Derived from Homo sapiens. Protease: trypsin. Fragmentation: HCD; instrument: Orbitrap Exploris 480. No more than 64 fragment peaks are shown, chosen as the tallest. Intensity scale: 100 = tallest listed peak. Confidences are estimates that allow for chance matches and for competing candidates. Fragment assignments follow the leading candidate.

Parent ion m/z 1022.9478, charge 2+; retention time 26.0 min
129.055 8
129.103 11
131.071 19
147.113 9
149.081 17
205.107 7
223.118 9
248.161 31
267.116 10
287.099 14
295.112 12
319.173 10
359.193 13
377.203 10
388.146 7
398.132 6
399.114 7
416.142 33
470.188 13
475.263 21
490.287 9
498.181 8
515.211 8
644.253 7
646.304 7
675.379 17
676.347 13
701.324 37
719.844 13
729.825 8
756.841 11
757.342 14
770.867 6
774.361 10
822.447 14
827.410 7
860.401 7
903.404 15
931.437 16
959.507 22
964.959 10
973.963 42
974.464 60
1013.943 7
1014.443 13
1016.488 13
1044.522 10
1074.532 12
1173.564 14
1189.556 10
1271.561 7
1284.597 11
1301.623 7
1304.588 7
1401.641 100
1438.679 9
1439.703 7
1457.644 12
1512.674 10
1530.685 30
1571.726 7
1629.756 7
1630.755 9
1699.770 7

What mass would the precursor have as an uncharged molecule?
Multiplying (m/z − 1.00728) by 2 gives a neutral mass of 2043.881 Da.

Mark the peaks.
287.099 = b3; 319.173 = y3; 388.146 = a4; 398.132 = b4-H2O; 399.114 = b4-NH3; 416.142 = b4; 475.263 = y5; 498.181 = b5-NH3; 515.211 = b5; 644.253 = b6; 675.379 = y7; 701.324 = y13++; 756.841 = y14-H2O++; 757.342 = y14-H2O++ iso1; 822.447 = y8; 959.507 = y9; 1013.943 = prec-H2O++; 1014.443 = prec-H2O++ iso1; 1074.532 = y10; 1189.556 = y11; 1304.588 = y12; 1401.641 = y13; 1512.674 = y14-H2O; 1530.685 = y14; 1629.756 = y15; 1630.755 = y15 iso1

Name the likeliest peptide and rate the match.
DGNEVEPDDDHFSIGVGSR (99%)

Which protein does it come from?
RISC-loading complex subunit TARBP2 (TARBP2, Q15633), residues 234 to 252.